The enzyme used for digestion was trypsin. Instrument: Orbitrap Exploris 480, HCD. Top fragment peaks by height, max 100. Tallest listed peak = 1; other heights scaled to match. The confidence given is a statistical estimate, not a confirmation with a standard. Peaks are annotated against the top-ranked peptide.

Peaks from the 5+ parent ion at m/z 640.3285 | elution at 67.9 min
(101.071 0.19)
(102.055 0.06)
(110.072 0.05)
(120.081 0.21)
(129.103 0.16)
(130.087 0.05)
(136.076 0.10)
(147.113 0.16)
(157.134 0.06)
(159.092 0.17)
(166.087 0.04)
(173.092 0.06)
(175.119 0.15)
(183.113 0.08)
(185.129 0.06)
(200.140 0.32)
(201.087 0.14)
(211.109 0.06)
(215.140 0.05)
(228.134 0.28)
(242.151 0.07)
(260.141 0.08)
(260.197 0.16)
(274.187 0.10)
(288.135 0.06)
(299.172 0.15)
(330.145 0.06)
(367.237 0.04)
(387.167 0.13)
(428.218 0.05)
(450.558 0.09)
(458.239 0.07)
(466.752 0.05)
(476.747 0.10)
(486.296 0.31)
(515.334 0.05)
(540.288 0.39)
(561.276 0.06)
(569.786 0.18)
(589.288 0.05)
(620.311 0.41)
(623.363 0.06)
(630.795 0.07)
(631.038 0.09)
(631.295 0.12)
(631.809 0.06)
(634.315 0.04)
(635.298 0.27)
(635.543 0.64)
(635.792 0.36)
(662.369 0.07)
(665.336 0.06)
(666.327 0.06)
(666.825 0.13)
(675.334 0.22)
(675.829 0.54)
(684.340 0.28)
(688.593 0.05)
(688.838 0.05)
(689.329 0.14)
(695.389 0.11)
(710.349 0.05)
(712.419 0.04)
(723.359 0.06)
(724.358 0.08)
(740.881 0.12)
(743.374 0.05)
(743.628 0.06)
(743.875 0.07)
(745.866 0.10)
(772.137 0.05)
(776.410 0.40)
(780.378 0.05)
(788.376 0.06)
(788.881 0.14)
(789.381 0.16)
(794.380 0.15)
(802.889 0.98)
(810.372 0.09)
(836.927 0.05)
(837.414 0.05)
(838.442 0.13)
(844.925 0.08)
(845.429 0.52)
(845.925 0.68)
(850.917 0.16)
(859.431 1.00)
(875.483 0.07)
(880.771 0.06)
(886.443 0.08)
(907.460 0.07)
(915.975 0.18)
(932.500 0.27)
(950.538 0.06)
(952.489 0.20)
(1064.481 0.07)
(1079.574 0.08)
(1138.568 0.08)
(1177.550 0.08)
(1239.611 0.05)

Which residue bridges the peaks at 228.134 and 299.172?
Between the peaks lies a gap of 71.038, matching alanine (A), for which the residue mass is 71.037.

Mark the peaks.
- b16²⁺, 859.431
- b15²⁺, 802.889
- y15-NH3²⁺, 845.925
- y11-NH3²⁺, 675.829
- y10²⁺, 620.311
- a2, 200.140
- y4, 486.296
- b2, 228.134
- y11²⁺, 684.340
- y11-H2O²⁺, 675.334
- y8, 952.489
- Q immonium, 101.071
- b17²⁺, 915.975
- y9²⁺, 569.786
- W immonium, 159.092
- y2, 260.197
- y1-H2O, 129.103
- b16-NH3²⁺, 850.917
- y1, 147.113
- b3, 299.172
- b15-NH3²⁺, 794.380
- y7, 838.442
- y12²⁺, 740.881
- b13²⁺, 745.866
- y8²⁺, 476.747
- y23³⁺, 886.443
- int(TW-CO), 260.141
- y9, 1138.568
- int(IQ), 242.151
- b17-NH3²⁺, 907.460
- int(AL), 185.129
- int(TW), 288.135
- y9-NH3²⁺, 561.276
- E immonium, 102.055
- int(AL-CO), 157.134
- b2-NH3, 211.109
- int(NALE), 428.218
- H immonium, 110.072
- y10, 1239.611
- y1-NH3, 130.087

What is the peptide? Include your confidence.
LNALEPDHRVESEGGLIQTWNSQHPELK
Estimated confidence: 0.99